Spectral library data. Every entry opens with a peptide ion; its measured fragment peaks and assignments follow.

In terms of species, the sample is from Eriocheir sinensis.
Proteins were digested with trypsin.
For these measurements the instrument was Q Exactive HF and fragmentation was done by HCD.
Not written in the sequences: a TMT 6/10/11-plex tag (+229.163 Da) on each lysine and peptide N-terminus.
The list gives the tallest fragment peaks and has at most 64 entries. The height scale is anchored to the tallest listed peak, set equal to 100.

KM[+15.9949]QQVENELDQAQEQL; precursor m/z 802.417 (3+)
101.07 <38> = imm Q
102.06 <16> = imm E
110.07 <10>
132.10 <13> = y1
175.12 <12>
183.08 <8>
197.13 <16>
200.10 <21> = QA internal
212.10 <8>
229.12 <7> = VE internal
230.17 <35> = cleaved tag
240.10 <46> = QE-H2O internal
241.08 <25>
242.15 <52> = y2-H2O
243.13 <51> = y2-NH3
244.09 <24> = EN internal
248.18 <20>
258.11 <32> = QE internal
260.16 <23> = y2
315.13 <8> = DQA internal
329.14 <10> = AQE internal
354.16 <13>
368.16 <11> = QEQ-H2O internal
369.14 <11>
371.19 <7> = y3-H2O
376.27 <7>
386.17 <7> = QEQ internal
466.28 <9>
487.93 <17>
495.79 <11> = b4++
499.25 <7> = y4-H2O
528.85 <7>
545.33 <25> = b5++
577.85 <10>
609.85 <34> = b6++
630.33 <13>
634.87 <12>
666.87 <26> = b7++
699.39 <30>
717.39 <11>
730.89 <9>
731.39 <100> = b8++
743.41 <11>
755.93 <15>
768.96 <36>
769.96 <38>
771.42 <13>
787.93 <39> = b9++
813.45 <46>
821.96 <11>
836.94 <11> = b10-NH3++
844.95 <9>
845.45 <87> = b10++
853.96 <13>
877.48 <22>
895.48 <10>
909.48 <53> = b11++
913.00 <14>
936.49 <8> = b12-NH3++
944.99 <30> = b12++
953.51 <8>
977.03 <7>
1009.02 <12> = b13++
1073.54 <10> = b14++
Confidence: 0.99